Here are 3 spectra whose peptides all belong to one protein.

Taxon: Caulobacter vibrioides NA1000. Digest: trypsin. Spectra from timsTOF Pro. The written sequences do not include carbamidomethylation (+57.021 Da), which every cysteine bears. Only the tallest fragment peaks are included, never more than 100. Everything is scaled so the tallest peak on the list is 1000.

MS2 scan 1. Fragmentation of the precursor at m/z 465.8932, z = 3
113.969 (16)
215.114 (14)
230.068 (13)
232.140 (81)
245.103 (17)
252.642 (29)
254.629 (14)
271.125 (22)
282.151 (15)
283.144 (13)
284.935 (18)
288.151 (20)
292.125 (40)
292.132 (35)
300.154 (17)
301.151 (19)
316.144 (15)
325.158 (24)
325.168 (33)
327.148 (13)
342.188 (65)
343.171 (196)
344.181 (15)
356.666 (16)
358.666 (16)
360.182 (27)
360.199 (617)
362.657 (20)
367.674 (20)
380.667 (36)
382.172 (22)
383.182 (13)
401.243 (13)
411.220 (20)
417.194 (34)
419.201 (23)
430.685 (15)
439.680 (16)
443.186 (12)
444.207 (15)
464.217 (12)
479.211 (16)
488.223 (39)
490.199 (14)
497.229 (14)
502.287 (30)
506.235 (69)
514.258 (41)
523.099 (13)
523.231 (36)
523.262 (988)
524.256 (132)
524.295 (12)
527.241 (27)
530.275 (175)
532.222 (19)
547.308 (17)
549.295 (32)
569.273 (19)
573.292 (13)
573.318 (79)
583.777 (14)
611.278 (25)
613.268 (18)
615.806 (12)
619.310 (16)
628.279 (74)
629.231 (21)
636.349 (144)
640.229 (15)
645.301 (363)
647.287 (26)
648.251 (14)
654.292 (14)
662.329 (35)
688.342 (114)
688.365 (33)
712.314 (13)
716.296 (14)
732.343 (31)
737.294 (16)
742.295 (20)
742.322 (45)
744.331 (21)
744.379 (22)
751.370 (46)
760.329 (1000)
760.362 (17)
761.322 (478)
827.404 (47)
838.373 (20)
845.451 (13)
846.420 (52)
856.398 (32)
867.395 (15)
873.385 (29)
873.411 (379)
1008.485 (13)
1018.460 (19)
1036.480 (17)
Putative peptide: MRELDDLYQGR
Confidence: 0.99
Peak annotations: 215.114 [y2-NH3], 232.140 [y2], 271.125 [b2-NH3], 288.151 [b2], 342.188 [y3-H2O], 343.171 [y3-NH3], 360.199 [y3], 367.674 [y6-NH3 2+], 380.667 [b6 2+], 417.194 [b3], 506.235 [y4-NH3], 523.262 [y4], 530.275 [b4], 611.278 [b10 2+], 619.310 [y5-NH3], 628.279 [b5-NH3], 636.349 [y5], 645.301 [b5], 742.322 [b6-H2O], 751.370 [y6], 760.329 [b6], 856.398 [b7-NH3], 873.411 [b7], 1008.485 [a8], 1018.460 [b8-H2O], 1036.480 [b8]

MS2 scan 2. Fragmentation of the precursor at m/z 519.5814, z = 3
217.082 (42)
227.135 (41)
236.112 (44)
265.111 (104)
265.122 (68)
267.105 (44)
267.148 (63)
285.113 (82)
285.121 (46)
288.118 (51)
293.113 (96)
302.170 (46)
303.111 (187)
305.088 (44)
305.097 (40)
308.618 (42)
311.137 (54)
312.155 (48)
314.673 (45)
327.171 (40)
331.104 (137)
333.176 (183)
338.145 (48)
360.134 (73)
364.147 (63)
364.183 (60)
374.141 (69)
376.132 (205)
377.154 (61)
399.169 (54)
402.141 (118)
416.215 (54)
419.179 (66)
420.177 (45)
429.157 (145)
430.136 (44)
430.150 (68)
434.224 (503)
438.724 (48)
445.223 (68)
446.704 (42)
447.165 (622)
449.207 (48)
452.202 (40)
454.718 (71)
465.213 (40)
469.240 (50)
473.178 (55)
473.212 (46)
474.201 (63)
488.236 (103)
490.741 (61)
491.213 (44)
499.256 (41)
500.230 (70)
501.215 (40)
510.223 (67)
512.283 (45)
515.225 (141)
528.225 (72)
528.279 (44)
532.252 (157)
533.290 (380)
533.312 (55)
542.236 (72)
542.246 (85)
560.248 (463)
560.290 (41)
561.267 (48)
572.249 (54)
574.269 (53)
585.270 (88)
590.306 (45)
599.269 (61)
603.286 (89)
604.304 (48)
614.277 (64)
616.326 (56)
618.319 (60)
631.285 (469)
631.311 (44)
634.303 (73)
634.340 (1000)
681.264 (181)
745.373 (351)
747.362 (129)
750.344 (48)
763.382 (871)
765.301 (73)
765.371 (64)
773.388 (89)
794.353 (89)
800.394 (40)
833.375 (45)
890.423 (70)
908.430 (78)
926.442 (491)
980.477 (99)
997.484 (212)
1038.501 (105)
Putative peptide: SGCAAIAYETVTDAK
Confidence: 0.99
Peak annotations: 217.082 [int(TD)], 267.148 [y5 2+], 288.118 [int(TDA)], 293.113 [int(YE)], 302.170 [int(TVT)], 303.111 [int(CAA)], 305.088 [b3], 333.176 [y3], 360.134 [int(GCAA)], 364.147 [int(AYE)], 376.132 [b4], 416.215 [y4-H2O], 429.157 [b5-H2O], 434.224 [y4], 447.165 [b5], 454.718 [y8-H2O 2+], 532.252 [a6], 533.290 [y5], 542.236 [b6-H2O], 560.248 [b6], 603.286 [a7], 616.326 [y6-H2O], 618.319 [y12-NH3 2+], 631.285 [b7], 634.340 [y6], 745.373 [y7-H2O], 763.382 [y7], 794.353 [b8], 908.430 [y8-H2O], 926.442 [y8], 997.484 [y9]

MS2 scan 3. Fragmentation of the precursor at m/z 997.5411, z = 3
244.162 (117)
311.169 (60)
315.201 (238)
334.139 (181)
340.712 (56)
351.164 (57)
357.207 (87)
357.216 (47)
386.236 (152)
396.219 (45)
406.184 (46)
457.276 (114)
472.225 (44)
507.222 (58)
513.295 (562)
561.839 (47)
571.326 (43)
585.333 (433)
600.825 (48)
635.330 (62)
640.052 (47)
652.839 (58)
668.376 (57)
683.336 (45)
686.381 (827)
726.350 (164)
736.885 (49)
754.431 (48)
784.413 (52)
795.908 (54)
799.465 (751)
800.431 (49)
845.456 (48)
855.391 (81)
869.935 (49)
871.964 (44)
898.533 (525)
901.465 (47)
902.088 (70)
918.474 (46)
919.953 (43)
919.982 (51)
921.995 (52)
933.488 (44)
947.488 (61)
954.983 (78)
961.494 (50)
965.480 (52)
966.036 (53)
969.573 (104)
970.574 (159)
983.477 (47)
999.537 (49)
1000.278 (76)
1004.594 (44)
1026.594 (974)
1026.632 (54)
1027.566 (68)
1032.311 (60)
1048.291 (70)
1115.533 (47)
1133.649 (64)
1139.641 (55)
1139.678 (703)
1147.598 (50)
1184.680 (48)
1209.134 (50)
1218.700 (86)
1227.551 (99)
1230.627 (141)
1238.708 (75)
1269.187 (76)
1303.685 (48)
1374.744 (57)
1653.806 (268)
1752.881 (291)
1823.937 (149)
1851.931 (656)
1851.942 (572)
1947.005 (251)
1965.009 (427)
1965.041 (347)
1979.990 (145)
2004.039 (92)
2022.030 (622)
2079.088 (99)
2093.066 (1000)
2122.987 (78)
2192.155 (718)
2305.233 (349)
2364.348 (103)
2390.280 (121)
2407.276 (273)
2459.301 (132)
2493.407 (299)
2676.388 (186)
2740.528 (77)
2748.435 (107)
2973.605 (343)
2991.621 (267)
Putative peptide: YSTFGAVEEEILKADVVIGAVLTAGAAAPK
Confidence: 0.99
Peak annotations: 244.162 [y2], 311.169 [int(AAAP)], 315.201 [y3], 334.139 [b3-H2O], 386.236 [y4], 457.276 [y5], 561.839 [y13-NH3 2+], 585.333 [y7], 668.376 [y8-H2O], 686.381 [y8], 726.350 [b7], 799.465 [y9], 855.391 [b8], 898.533 [y10], 969.573 [y11], 1026.594 [y12], 1139.678 [y13], 1230.627 [b24-NH3 2+], 1653.806 [b15], 1752.881 [b16], 1823.937 [a17], 1851.942 [b17], 1947.005 [b18-H2O], 1965.009 [b18], 2004.039 [b19-H2O], 2022.030 [b19], 2093.066 [b20], 2192.155 [b21], 2305.233 [b22], 2364.348 [y24], 2459.301 [b24-H2O], 2676.388 [b27], 2740.528 [y28]

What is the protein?
Alanine dehydrogenase (CCNA_03689, A0A0H3CC84).

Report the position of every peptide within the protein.
SGCAAIAYETVTDAK (110-124), MRELDDLYQGR (204-214), YSTFGAVEEEILKADVVIGAVLTAGAAAPK (219-248).

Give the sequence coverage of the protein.
The peptides cover 56 of the 370 residues, i.e. 15%.